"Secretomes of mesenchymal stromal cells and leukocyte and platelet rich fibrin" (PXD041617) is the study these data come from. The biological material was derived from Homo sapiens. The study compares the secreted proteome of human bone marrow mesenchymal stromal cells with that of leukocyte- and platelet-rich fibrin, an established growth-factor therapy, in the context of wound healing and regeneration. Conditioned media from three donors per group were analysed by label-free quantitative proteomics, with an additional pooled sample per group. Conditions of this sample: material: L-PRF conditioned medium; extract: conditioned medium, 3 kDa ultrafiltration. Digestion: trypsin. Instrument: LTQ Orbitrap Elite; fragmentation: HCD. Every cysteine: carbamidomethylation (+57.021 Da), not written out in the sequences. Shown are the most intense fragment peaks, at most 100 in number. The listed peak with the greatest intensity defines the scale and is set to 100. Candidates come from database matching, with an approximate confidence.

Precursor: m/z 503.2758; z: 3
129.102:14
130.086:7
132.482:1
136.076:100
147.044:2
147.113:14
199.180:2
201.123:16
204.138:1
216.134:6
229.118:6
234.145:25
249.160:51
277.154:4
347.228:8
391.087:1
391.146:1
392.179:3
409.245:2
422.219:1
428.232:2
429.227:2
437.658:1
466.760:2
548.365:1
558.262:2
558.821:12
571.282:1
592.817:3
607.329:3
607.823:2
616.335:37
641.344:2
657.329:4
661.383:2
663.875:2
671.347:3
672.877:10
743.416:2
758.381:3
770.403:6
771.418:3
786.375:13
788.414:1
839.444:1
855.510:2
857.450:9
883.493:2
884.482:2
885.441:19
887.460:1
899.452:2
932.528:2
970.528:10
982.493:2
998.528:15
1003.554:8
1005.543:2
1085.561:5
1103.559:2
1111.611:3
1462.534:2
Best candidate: YIDIADRSQVLSK (confidence 0.99)
Matched intensity: 71% | Cleavages seen: 10 of 12 | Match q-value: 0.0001 | Protein: Phosphatidylinositol transfer protein alpha isoform (PITPNA, Q00169) | Position in protein: 140-152 | Protein's organism: Homo sapiens | Peptide ends: one end was not made by the enzyme | Residues the ladder does not order: S8-V10
Annotation: 129.102 is y_1-H2O | 130.086 is y_1-NH3 | 136.076 is Y immonium | 147.113 is y_1 | 201.123 is internal LS | 216.134 is y_2-H2O | 229.118 is internal ID | 234.145 is y_2 | 249.160 is a_2 | 277.154 is b_2 | 347.228 is y_3 | 392.179 is b_3 | 409.245 is y_7^2 | 466.760 is y_8^2 | 558.821 is y_10^2 | 607.329 is y_11-H2O^2 | 607.823 is y_11-NH3^2 | 616.335 is y_11^2 | 661.383 is y_6 | 663.875 is y_12-H2O^2 | 672.877 is y_12^2 | 1003.554 is y_9